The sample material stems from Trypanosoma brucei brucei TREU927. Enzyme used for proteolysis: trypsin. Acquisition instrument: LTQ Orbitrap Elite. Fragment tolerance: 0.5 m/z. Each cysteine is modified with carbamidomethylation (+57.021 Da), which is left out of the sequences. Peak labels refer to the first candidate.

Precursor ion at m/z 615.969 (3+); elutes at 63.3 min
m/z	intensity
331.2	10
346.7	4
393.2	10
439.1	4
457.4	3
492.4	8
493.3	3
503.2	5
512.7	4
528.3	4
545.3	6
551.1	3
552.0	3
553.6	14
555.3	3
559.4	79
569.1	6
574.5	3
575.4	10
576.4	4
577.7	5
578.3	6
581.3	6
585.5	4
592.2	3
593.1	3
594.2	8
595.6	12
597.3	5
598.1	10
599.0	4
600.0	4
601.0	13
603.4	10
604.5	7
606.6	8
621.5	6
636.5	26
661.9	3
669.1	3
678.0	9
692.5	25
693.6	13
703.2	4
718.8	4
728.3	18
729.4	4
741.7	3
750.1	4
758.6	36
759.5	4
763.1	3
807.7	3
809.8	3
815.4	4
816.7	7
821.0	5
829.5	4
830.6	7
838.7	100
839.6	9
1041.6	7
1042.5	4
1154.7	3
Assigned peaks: nothing assigned
Sequences that fit: unidentified
Precursor neutral mass: 1844.885 Da